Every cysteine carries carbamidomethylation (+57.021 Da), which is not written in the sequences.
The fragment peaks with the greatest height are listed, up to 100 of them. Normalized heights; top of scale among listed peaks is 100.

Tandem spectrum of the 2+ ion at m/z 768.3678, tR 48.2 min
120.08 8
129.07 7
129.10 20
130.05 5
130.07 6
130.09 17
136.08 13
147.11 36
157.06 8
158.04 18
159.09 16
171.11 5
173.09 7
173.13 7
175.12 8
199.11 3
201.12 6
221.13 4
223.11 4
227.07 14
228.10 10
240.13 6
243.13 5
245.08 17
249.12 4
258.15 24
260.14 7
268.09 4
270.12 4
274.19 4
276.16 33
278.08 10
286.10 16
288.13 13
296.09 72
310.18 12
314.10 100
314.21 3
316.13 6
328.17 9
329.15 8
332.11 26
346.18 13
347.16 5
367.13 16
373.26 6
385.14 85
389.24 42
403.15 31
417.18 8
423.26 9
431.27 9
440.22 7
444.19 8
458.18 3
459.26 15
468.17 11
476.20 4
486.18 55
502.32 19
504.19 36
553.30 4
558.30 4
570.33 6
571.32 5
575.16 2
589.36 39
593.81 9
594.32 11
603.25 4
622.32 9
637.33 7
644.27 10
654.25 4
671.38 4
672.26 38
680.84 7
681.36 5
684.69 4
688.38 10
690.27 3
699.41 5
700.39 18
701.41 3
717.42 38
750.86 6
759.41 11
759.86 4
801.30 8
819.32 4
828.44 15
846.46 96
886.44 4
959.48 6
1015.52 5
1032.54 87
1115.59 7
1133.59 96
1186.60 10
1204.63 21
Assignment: [Acetyl]-DSSATWEQSLLEK
Match probability: 0.99
Next best: none
Mods: acetylation on the N-terminus; Elemental formula: C66H102N16O26; Matched intensity: 73%; Neutral mass: 1534.721 Da
Assigned peaks: {"314.10": "b3-H2O", "846.46": "y7", "1133.59": "y9", "1032.54": "y8", "385.14": "b4-H2O", "486.18": "b5-H2O", "389.24": "y3", "589.36": "y5", "717.42": "y6", "672.26": "b6-H2O", "147.11": "y1", "504.19": "b5", "276.16": "y2", "403.15": "b4", "332.11": "b3", "258.15": "y2-H2O", "1204.63": "y10", "129.10": "y1-H2O", "502.32": "y4", "158.04": "b1", "700.39": "y6-NH3", "245.08": "b2", "130.09": "y1-NH3", "159.09": "W immonium", "828.44": "y7-H2O", "227.07": "b2-H2O", "288.13": "int TW", "593.81": "y10-H2O(2+)", "801.30": "b7-H2O", "417.18": "int TWE", "444.19": "int WEQ", "680.84": "y12-H2O(2+)", "173.09": "int AT", "637.33": "y11-H2O(2+)", "1115.59": "y9-H2O", "173.13": "int SL-CO", "260.14": "int TW-CO", "316.13": "int WE", "201.12": "int SL", "699.41": "y6-H2O", "243.13": "int LE", "347.16": "int SSAT", "130.05": "a1", "819.32": "b7", "270.12": "int TW-H2O", "476.20": "a5", "690.27": "b6", "314.21": "int SLL"}

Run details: Organism: Homo sapiens. The digest was prepared with trypsin. Spectra were acquired by HCD fragmentation.